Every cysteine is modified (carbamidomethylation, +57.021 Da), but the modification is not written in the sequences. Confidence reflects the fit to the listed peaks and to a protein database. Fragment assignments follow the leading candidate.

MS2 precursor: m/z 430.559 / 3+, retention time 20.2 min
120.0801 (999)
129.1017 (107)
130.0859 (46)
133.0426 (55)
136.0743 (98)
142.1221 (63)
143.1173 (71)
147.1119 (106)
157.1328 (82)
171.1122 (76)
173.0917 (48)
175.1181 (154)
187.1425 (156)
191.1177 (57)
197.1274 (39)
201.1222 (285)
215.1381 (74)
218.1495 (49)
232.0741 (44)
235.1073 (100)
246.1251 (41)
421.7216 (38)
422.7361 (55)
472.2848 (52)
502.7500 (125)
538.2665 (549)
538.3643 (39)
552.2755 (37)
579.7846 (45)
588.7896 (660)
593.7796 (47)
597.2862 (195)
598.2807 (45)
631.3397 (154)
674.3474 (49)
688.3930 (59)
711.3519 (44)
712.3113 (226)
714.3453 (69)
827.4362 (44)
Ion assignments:
175.1181,y(1)
422.7361,y(7) 2+
502.7500,y(8) 2+
538.2665,y(9) 2+
588.7896,y(10) 2+
215.1381,b(2)
714.3453,y(6)-NH3
827.4362,y(7)-NH3
579.7846,y(10)-H2O 2+
197.1274,b(2)-H2O
187.1425,a(2)
133.0426,immonium C(cam)
Leading candidate: ITACLEGDRVR
Chance of being right: 99%
Competing matches: -
Elemental formula: C52H92N18O18S; Calculated monoisotopic mass: 1288.6558 Da; Explained intensity: 38%; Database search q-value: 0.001; Protein match: Signal recognition particle 14 kDa protein (CELE_F25G6.9, O16928); Location: 410-420; Species: Caenorhabditis elegans

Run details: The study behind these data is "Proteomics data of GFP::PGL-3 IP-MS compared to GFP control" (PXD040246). Taxon: Caenorhabditis elegans. The peptides result from digestion with trypsin. Acquisition details: instrument Orbitrap Exploris 480, fragmentation HCD.